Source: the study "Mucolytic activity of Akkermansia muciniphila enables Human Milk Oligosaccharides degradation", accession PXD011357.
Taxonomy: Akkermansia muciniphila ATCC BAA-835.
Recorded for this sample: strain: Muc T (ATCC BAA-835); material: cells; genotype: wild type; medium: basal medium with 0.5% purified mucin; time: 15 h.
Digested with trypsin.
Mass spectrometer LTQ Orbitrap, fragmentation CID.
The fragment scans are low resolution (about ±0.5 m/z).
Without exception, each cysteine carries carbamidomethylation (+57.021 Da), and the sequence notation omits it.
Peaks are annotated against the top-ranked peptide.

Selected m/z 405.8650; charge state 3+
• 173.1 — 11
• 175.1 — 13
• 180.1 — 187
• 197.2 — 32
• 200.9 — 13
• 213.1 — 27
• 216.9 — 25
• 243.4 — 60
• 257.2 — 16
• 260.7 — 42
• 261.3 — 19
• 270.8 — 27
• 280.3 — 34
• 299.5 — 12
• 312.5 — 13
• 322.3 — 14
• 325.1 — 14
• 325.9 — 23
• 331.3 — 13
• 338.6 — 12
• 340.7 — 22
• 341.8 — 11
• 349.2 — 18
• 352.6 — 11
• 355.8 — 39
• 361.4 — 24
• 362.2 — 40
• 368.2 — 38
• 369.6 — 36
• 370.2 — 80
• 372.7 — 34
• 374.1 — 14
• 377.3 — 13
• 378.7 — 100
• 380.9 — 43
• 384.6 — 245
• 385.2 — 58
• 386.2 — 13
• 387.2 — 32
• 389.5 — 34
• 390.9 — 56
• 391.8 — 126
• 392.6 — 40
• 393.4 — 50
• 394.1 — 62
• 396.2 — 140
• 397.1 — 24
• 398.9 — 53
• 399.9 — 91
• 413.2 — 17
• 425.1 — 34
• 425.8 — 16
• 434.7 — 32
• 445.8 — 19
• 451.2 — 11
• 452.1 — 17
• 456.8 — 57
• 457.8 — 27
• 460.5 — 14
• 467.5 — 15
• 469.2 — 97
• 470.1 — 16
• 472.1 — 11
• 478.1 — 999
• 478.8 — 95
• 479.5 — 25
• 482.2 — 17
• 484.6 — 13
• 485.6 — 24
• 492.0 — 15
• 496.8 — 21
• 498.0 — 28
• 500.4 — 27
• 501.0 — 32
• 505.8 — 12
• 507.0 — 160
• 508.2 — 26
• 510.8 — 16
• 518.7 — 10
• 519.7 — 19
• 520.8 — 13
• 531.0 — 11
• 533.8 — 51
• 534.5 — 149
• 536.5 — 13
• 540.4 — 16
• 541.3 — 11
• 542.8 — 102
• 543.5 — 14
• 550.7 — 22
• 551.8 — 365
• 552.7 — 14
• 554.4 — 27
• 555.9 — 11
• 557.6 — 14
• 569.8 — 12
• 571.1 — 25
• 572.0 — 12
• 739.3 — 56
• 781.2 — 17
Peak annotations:
m/z 425.1: y3 +HLR
m/z 739.3: y6 +GQE
m/z 370.2: y6++
m/z 434.7: y7++ +E
m/z 478.1: y8++ +S
m/z 551.8: y9++ +M[+15.9949]
m/z 396.2: b7++
m/z 469.2: y8-H2O++
m/z 542.8: y9-H2O++
m/z 399.9: precursor-H2O+++
Rank 1: LM[+15.9949]SEGQEHLR, 50% or IM[+15.9949]SEGQEHLR, 50%
These differ only by I and L, which have the same mass.